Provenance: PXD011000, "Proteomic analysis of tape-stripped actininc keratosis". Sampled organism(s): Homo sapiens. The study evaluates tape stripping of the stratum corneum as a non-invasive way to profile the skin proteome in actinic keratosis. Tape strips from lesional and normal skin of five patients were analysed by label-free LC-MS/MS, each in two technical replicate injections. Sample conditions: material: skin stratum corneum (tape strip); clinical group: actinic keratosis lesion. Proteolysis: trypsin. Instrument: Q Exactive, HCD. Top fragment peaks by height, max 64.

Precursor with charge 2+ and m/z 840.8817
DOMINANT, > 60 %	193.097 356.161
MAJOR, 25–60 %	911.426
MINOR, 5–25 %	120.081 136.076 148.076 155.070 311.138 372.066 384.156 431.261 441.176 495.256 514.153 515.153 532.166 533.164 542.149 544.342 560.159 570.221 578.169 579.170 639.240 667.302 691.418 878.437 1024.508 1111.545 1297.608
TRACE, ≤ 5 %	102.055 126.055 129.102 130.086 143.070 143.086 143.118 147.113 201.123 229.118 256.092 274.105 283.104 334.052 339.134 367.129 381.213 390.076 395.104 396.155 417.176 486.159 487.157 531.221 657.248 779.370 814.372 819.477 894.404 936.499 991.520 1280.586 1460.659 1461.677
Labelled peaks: 147.113 is y_1+ +K | 381.213 is y_3+ +SF | 495.256 is y_4+ +N | 667.302 is y_6+ +GD | 814.372 is y_7+ +F | 911.426 is y_8+ +P | 1024.508 is y_9+ +L | 1111.545 is y_10+ +S | 1297.608 is y_12+ +GE | 1460.659 is y_13+ +Y | 384.156 is b_2+ +(cam)-YY | 441.176 is b_3+ +G | 570.221 is b_4+ +E | 657.248 is b_5+ +S | 129.102 is y_1-H2O+ | 130.086 is y_1-NH3+ | 894.404 is y_8-NH3+ | 1280.586 is y_12-NH3+ | 639.240 is b_5-H2O+ | 193.097 is a_1+ | 356.161 is a_2+ | 201.123 is internal SL | 256.092 is internal GES-H2O | 274.105 is internal GES | 417.176 is internal PFGD | 531.221 is internal PFGDN | 102.055 is immonium E | 120.081 is immonium F | 136.076 is immonium Y
ID: (cam)-YYGESLPFGDNSFK (moderate, 80%)